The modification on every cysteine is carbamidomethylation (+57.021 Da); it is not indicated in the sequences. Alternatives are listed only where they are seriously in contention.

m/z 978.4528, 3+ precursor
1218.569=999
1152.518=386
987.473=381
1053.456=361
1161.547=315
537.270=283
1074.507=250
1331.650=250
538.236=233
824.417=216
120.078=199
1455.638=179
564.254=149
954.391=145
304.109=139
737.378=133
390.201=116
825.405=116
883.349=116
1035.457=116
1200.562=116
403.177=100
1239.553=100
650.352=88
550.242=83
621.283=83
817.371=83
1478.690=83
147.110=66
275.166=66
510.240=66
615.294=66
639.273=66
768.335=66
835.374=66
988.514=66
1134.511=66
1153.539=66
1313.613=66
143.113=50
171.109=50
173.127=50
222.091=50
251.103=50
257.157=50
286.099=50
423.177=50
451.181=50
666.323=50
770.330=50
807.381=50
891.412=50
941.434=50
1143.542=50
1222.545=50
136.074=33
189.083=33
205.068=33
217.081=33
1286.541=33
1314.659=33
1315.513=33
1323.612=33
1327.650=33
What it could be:
- GIM(+15.99)GYTEDAVVSTDFLGSSYSSIFDQK (prob. 0.99)
Modified residues: oxidation on M3
Chemical formula: C129H193N29O47S
Matched intensity: 76%
Peak annotations:
- 120.078: imm(F)
- 136.074: imm(Y)
- 217.081: int. TD
- 251.103: int. SY
- 275.166: y2
- 390.201: y3
- 451.181: int. GYTE
- 510.240: a5
- 537.270: y4
- 538.236: b5
- 639.273: b6
- 650.352: y5
- 666.323: y12²⁺
- 737.378: y6
- 768.335: b7
- 807.381: y7-NH3
- 824.417: y7
- 883.349: b8
- 891.412: y16²⁺
- 954.391: b9
- 987.473: y8
- 1035.457: b10-H2O
- 1053.456: b10
- 1074.507: y9
- 1134.511: b11-H2O
- 1143.542: y10-H2O
- 1152.518: b11
- 1161.547: y10
- 1200.562: y11-H2O
- 1218.569: y11
- 1239.553: b12
- 1313.613: y12-H2O
- 1331.650: y12
- 1455.638: b14
- 1478.690: y13

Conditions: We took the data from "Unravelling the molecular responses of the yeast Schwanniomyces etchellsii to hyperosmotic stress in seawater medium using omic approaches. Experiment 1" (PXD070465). Experimental condition: organism: Schwanniomyces etchellsii; strain: CECT 11406; material: yeast cells. Digest: trypsin. The experiment used TripleTOF 6600+ as its mass spectrometer.